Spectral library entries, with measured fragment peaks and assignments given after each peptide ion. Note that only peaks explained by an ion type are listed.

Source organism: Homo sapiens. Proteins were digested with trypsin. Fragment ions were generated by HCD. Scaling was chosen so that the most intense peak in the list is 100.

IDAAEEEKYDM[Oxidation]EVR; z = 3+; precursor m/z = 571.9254
(102.055;29) imm E
(136.075;14) imm Y
(175.119;29) y1
(201.123;68) a2
(229.118;100) b2
(258.108;22) internal DAA
(272.123;9) internal AAE
(274.187;42) y2
(300.155;27) b3
(330.129;10) internal AEE
(387.150;9) internal DAAE
(486.265;12) y4-64
(550.264;16) y4
(598.765;12) y9-18(2+)
(601.293;10) y5-64
(607.771;12) y9(2+)
(640.294;9) y10-64(2+)
(663.284;15) y10-18(2+)
(665.291;16) y5
(672.292;22) y10(2+)
(675.811;14) y11-64(2+)
(707.810;27) y11(2+)
(711.330;31) y12-64(2+)
(743.328;50) y12(2+)
(764.355;21) y6-64
(768.843;35) y13-64(2+)
(800.842;70) y13(2+)
(828.354;31) y6
(892.451;11) y7-64
(956.448;12) y7
P(correct): 0.99

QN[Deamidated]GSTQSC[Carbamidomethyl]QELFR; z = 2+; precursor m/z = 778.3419
(101.072;5) a1
(120.081;3) imm F
(175.119;15) y1
(212.103;2) internal TQ-18
(226.082;2) b2-18
(230.114;3) internal TQ
(284.088;5) b3-17
(301.115;2) b3
(305.161;2) y2-17
(322.187;14) y2
(371.120;5) b4-17
(435.272;12) y3
(471.184;3) b5-18
(489.194;3) b5
(525.247;2) y8-18(2+)
(564.315;11) y4
(584.775;2) y9(2+)
(600.226;4) b6-17
(687.257;3) b7-17
(692.373;10) y5
(769.340;100) precursor-18(2+)
(852.404;17) y6
(922.413;2) y7-17
(939.436;53) y7
(1049.484;2) y8-18
(1050.468;7) y8-17
(1067.495;22) y8
(1104.391;3) b10-17
(1168.542;10) y9
(1255.575;5) y10
(1312.597;4) y11
(1427.621;4) y12
P(correct): 0.99

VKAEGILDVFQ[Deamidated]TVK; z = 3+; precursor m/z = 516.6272
(120.081;8) imm F
(129.102;10) y1-18
(130.086;3) y1-17
(147.113;6) y1
(187.108;13) internal DV-28
(201.123;4) internal TV
(215.103;7) internal DV
(228.170;4) b2
(229.118;14) internal LD
(246.181;3) y2
(277.119;1) internal FQ[Deamidated]
(299.682;2) b6(2+)
(312.174;7) y5(2+)
(347.229;10) y3
(356.225;3) b7(2+)
(360.156;2) internal FQ[Deamidated]T-18
(361.707;11) y6(2+)
(371.192;7) internal AEGI
(378.167;2) internal FQ[Deamidated]T
(399.223;3) internal GILD
(413.737;17) b8(2+)
(428.250;4) b4
(458.258;2) y4-18
(475.760;6) y8(2+)
(476.270;24) y4
(485.269;8) b5
(570.362;6) a6
(580.342;6) b6-18
(598.355;86) b6
(605.328;3) y5-18
(623.339;100) y5
(693.429;1) b7-18
(711.439;12) b7
(722.408;39) y6
(819.422;5) y7-18
(826.466;51) b8
(837.435;86) y7
(925.535;8) b9
(932.515;3) y8-18
(950.520;13) y8
P(correct): 0.99